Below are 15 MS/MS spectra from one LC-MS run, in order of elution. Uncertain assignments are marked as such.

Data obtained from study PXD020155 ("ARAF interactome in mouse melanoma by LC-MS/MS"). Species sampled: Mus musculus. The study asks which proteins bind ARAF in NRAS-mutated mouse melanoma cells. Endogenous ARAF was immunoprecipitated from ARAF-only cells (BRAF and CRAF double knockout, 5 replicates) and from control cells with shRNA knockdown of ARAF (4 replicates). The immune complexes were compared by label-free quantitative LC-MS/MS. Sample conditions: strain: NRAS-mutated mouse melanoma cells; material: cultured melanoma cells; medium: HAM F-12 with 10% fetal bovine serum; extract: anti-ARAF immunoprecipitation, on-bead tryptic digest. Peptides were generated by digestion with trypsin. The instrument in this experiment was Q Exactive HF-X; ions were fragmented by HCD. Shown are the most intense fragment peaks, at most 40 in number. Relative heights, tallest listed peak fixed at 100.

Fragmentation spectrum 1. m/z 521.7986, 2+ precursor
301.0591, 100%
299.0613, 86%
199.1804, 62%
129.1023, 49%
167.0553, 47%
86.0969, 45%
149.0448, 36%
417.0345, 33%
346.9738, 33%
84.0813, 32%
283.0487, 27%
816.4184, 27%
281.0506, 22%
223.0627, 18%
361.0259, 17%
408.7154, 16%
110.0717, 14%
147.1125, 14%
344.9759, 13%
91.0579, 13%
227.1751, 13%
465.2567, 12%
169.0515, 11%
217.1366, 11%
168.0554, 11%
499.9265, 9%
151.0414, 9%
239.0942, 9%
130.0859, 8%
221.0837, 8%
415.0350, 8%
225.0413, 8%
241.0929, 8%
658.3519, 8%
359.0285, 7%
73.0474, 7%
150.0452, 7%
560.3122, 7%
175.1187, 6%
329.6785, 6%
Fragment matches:
y1: 147.1125
y6: 658.3519
y6++: 329.6785
y8: 816.4184
y8++: 408.7154
y9++: 465.2567
b2: 227.1751
y1-H2O: 129.1023
y1-NH3: 130.0859
a2: 199.1804
immonium K-NH3: 84.0813
immonium L/I: 86.0969
immonium H: 110.0717
First choice: LISAHSSLSK
Certainty: 0.90

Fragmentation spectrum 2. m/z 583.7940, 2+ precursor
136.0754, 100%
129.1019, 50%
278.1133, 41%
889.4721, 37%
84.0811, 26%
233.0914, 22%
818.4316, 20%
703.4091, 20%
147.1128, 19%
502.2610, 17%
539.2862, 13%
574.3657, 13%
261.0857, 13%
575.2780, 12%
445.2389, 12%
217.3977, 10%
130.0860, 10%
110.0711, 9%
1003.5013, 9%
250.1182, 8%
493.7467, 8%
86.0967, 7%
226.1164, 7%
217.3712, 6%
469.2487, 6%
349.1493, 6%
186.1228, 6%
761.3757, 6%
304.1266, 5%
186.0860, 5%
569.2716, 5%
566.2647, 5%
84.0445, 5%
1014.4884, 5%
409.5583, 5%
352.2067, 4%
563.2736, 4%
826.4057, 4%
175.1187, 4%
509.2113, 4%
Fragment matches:
y1: 147.1128
y5: 574.3657
y6: 703.4091
y6++: 352.2067
y7: 818.4316
y8: 889.4721
y8++: 445.2389
y9++: 502.2610
b2: 278.1133
b3: 349.1493
y1-H2O: 129.1019
y1-NH3: 130.0860
y9-NH3++: 493.7467
b2-NH3: 261.0857
a2: 250.1182
p-NH3++: 575.2780
int. NA: 186.0860
immonium E-H2O: 84.0445
immonium K-NH3: 84.0811
immonium L/I: 86.0967
immonium Y: 136.0754
First choice: YNADEARSLK
Certainty: 0.99

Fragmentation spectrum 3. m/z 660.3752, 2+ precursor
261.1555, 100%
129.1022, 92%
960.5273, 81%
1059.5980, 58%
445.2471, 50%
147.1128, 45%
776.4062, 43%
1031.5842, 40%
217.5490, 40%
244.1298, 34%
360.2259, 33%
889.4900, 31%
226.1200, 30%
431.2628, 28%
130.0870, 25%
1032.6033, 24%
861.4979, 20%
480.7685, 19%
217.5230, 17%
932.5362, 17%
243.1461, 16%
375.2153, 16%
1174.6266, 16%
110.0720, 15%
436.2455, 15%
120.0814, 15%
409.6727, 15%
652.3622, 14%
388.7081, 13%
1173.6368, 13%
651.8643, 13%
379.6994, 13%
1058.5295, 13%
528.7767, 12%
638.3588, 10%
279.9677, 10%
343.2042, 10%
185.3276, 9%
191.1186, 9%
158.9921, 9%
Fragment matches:
y1: 147.1128
y2: 261.1555
y3: 360.2259
y4: 431.2628
b3: 375.2153
b7: 776.4062
b7++: 388.7081
b8: 889.4900
b8++: 445.2471
b9: 960.5273
b9++: 480.7685
b10: 1059.5980
b11: 1173.6368
y1-H2O: 129.1022
y1-NH3: 130.0870
y2-H2O: 243.1461
y2-NH3: 244.1298
b7-H2O++: 379.6994
b8-H2O++: 436.2455
a2: 191.1186
a8: 861.4979
a9: 932.5362
p-NH3++: 651.8643
immonium F: 120.0814
p-NH3++ M+1: 652.3622
First choice: AFRTATQLAVNK
Certainty: 0.99

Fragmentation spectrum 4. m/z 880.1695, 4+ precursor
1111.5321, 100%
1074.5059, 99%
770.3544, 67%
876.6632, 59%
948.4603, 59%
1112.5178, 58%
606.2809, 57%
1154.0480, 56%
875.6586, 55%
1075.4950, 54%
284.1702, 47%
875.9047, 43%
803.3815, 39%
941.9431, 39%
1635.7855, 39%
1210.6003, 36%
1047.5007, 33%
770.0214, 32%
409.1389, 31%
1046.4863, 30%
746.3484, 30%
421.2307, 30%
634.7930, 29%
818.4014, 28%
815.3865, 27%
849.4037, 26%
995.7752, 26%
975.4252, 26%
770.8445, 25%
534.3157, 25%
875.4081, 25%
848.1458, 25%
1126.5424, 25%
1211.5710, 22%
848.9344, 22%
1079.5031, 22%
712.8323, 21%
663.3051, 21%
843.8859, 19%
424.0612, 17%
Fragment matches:
y2: 284.1702
y3: 421.2307
y4: 534.3157
y8: 948.4603
y9: 1111.5321
y10: 1210.6003
y14: 1635.7855
y14++: 818.4014
y19++: 1047.5007
y22++: 1154.0480
y23+++: 815.3865
b8: 975.4252
b9: 1074.5059
b10: 1211.5710
b10++: 606.2809
b11++: 634.7930
b12++: 663.3051
b13++: 712.8323
b14++: 770.3544
b16++: 849.4037
b18++: 941.9431
b21+++: 746.3484
b22+++: 770.0214
p-H2O++++: 875.6586
p-NH3++++: 875.9047
First choice: FYGRNSSYVHGGVDASGKPQEAVYGQNDIHHK
Certainty: 0.99

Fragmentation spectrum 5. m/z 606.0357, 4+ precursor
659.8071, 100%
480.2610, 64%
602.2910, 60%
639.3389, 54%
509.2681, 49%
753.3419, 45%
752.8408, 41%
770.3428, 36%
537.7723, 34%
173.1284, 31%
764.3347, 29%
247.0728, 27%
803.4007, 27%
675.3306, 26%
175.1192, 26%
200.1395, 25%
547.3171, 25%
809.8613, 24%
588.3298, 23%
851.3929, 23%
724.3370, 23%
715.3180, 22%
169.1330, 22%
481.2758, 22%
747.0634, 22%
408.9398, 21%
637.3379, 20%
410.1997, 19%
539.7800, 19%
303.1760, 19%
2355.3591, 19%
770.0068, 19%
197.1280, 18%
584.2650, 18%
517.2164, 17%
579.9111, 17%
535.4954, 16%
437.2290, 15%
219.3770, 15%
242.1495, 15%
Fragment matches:
y1: 175.1192
y9++: 480.2610
y10++: 537.7723
y11++: 602.2910
y12++: 659.8071
y13++: 724.3370
y14++: 752.8408
y15++: 809.8613
y20+++: 770.0068
b6: 803.4007
y13-H2O++: 715.3180
int. LAG: 242.1495
y14++ M+1: 753.3419
y20+++ M+1: 770.3428
First choice: IFREEQNGEDEDGGWRLAGSR
Certainty: 0.90

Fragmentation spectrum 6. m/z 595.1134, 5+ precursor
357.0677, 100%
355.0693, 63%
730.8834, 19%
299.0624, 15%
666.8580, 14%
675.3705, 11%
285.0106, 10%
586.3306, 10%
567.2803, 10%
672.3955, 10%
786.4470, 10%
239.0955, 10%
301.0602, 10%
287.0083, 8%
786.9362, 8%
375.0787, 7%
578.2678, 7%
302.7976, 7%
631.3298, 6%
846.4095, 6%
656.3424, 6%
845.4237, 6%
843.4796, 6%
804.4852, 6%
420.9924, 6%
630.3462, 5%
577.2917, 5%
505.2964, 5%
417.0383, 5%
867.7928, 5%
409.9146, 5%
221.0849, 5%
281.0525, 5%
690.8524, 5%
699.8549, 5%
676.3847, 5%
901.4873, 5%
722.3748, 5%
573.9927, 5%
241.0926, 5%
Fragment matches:
y4: 505.2964
y7: 804.4852
y10++: 577.2917
y12++: 656.3424
y13++: 699.8549
b12++: 631.3298
b13++: 666.8580
b14++: 730.8834
y13-H2O++: 690.8524
b14-NH3++: 722.3748
First choice: SVQVSRLPHAGEAQLSGTM[+15.9949]AMTVVTKEK
Certainty: 0.45
Close rivals: SVQVSRLPHAGEAQLSGTMAM[+15.9949]TVVTKEK, 0.40
The doubt is over which residue is modified.

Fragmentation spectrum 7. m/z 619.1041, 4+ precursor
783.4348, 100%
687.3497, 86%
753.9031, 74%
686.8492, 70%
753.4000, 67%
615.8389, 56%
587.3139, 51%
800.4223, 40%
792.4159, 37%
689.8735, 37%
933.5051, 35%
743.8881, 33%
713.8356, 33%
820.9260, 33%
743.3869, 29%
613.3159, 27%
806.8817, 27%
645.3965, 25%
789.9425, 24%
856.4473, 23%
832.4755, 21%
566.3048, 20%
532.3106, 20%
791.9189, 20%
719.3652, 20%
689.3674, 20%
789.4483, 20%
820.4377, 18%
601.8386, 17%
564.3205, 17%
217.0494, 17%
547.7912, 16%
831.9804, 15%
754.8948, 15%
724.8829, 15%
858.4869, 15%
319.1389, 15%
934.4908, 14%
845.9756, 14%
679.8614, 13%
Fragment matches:
y5: 587.3139
y7: 783.4348
b14++: 789.4483
b15++: 845.9756
b15+++: 564.3205
First choice: SRRLEGLKPLSPENLPVPEVSR
Certainty: 0.60

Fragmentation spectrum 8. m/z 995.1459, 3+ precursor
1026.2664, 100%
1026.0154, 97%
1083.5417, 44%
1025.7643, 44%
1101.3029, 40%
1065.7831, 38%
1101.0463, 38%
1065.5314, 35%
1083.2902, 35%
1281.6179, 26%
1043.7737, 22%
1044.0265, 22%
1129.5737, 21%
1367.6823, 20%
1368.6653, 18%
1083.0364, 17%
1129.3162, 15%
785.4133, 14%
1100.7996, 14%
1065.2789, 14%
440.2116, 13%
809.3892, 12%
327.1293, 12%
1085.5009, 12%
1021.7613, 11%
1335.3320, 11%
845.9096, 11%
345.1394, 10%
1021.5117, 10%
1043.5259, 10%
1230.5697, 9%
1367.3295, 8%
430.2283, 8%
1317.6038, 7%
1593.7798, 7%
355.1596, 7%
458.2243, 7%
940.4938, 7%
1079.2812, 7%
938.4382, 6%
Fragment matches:
y14: 1230.5697
y15: 1317.6038
y29+++: 938.4382
b8: 785.4133
First choice: GIDKTNGVPEQIGLDESGGGGGSDLGEAPTR
Certainty: 0.60

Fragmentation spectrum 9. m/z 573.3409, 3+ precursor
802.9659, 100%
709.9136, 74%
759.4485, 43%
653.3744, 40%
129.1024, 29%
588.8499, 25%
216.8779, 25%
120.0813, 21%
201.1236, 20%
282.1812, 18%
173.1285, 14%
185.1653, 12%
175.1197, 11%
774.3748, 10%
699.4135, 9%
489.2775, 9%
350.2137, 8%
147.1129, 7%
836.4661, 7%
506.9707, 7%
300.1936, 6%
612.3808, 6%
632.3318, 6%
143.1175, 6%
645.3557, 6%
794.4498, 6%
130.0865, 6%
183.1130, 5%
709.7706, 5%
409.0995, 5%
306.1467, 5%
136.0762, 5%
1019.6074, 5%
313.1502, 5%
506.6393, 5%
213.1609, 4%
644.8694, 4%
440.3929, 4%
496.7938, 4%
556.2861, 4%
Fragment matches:
y1: 175.1197
y4: 489.2775
y6: 699.4135
y6++: 350.2137
y7: 836.4661
y8++: 496.7938
y10++: 588.8499
y11++: 653.3744
y12++: 709.9136
y13++: 759.4485
y13+++: 506.6393
y14++: 802.9659
b2: 201.1236
b3: 300.1936
b9: 1019.6074
y11-NH3++: 644.8694
y14-NH3++: 794.4498
b2-H2O: 183.1130
b3-H2O: 282.1812
a2: 173.1285
int. VL-CO: 185.1653
int. VL: 213.1609
y13+++ M+1: 506.9707
First choice: ISVLEALRHPIQVSR
Certainty: 0.99

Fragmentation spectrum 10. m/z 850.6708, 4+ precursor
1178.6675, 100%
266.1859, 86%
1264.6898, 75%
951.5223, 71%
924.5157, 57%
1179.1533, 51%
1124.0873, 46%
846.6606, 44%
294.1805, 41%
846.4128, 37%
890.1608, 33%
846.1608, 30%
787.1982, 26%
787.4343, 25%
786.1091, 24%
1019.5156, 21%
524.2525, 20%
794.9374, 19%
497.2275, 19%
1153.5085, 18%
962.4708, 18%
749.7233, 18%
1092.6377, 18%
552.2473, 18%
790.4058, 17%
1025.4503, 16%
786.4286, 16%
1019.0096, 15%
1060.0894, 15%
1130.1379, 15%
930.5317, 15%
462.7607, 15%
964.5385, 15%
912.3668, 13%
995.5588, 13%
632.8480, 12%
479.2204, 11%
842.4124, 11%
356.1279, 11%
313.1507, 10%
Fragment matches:
y18++: 962.4708
y19++: 1019.0096
y21++: 1124.0873
y21+++: 749.7233
b8: 912.3668
b9: 1025.4503
b10: 1153.5085
p-H2O++++: 846.1608
p-NH3++++: 846.4128
p-NH3++++ M+1: 846.6606
y19++ M+1: 1019.5156
First choice: EDQSSHEVLQPLLSSSEGRPFRLGTGANMEK
Certainty: 0.60

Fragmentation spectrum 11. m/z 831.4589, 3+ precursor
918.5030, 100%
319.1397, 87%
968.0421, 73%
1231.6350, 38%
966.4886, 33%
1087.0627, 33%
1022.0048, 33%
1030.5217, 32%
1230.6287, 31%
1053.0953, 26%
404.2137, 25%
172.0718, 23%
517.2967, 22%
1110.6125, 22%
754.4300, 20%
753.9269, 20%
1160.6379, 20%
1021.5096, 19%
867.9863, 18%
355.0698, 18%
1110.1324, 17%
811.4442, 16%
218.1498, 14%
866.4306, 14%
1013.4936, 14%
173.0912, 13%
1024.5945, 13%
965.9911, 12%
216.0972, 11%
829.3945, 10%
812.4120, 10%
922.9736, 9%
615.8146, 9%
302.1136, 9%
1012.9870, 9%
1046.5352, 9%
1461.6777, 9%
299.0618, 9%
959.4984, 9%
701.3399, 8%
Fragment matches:
y12++: 753.9269
y13++: 811.4442
y14++: 867.9863
y15++: 918.5030
y16++: 968.0421
y17++: 1024.5945
y18++: 1053.0953
y19++: 1110.1324
y20++: 1160.6379
b2: 173.0912
b19++: 1046.5352
y12++ M+1: 754.4300
First choice: TATNGLVTLDNTNLQIHRELLR
Certainty: 0.90

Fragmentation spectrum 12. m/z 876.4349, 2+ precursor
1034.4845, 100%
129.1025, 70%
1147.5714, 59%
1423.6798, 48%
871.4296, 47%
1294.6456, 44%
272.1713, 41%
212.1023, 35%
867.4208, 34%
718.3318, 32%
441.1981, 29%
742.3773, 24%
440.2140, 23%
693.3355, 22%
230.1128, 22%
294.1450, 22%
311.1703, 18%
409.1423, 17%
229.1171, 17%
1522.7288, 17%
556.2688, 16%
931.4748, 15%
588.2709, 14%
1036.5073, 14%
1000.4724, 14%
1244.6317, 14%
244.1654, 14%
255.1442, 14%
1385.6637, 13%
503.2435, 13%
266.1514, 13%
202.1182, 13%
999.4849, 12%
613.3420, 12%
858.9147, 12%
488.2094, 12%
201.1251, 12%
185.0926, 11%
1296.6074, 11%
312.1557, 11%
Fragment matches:
y2: 272.1713
y6: 613.3420
y7: 742.3773
y8: 871.4296
y9: 1034.4845
y10: 1147.5714
y11: 1294.6456
y12: 1423.6798
y13: 1522.7288
b2: 230.1128
y2-NH3: 255.1442
b2-H2O: 212.1023
b3-H2O: 311.1703
b3-NH3: 312.1557
b4-H2O: 440.2140
b4-NH3: 441.1981
b5-NH3: 588.2709
a2: 202.1182
p-H2O++: 867.4208
int. VE: 229.1171
First choice: QTVEFLYEENGGIPR
Certainty: 0.99

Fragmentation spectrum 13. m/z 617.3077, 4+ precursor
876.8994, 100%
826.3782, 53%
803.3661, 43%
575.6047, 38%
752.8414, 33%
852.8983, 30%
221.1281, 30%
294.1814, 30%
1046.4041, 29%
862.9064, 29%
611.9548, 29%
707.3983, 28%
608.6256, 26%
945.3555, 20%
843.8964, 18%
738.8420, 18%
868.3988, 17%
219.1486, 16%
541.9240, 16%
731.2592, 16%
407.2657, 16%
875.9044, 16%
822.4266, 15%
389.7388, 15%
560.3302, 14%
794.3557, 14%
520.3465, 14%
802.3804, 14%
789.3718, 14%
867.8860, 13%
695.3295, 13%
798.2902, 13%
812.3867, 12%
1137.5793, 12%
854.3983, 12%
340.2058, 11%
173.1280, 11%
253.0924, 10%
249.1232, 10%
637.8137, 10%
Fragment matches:
y2: 294.1814
y3: 407.2657
y4: 520.3465
y14++: 854.3983
b15-NH3++: 843.8964
First choice: ALKGQFNFDHPDAFDNELIFK
Certainty: 0.60

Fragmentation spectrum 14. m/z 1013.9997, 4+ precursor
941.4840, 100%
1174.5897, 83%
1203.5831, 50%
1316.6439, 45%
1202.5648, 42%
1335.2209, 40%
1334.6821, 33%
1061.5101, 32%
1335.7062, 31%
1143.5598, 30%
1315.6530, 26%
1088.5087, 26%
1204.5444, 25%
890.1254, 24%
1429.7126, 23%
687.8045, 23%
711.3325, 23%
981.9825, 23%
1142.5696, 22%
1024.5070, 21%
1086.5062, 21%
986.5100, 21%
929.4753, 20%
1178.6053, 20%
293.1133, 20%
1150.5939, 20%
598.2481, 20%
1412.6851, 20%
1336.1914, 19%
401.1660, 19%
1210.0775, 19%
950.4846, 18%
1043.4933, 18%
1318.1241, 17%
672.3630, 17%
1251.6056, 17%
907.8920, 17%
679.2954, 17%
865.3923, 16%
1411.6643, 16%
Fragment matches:
y8: 950.4846
y10: 1150.5939
y22++: 1174.5897
y23++: 1210.0775
y27++: 1411.6643
b8: 865.3923
b10: 1061.5101
y20-H2O++: 1088.5087
b10-H2O: 1043.4933
b11-H2O: 1142.5696
First choice: VFTSDISDPVVASTSQAPGM[+15.9949]NLSHSASSLSLQQAFSELK
Certainty: 0.60

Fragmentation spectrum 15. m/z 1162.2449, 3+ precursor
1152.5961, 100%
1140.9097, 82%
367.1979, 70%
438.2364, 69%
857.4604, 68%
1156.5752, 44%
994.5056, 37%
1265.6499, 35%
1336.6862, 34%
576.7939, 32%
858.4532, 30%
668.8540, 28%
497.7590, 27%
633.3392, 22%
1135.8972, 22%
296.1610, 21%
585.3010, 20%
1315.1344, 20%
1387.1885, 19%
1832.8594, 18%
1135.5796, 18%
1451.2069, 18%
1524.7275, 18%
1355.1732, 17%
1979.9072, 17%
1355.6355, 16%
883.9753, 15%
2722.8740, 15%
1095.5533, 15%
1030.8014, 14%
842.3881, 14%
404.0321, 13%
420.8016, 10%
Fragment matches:
y8: 857.4604
y9: 994.5056
y9++: 497.7590
y10: 1095.5533
y11: 1152.5961
y11++: 576.7939
y12: 1265.6499
y12++: 633.3392
y13: 1336.6862
y13++: 668.8540
y17++: 883.9753
b3: 296.1610
b4: 367.1979
b5: 438.2364
b6: 585.3010
b8: 842.3881
y11-NH3: 1135.5796
p-CH4SO+++: 1140.9097
p-NH3+++: 1156.5752
First choice: [-17.0265]-QLAAAFQEEFTVREDLM[+15.9949]GLAIGTHGANIQQAR
Certainty: 0.90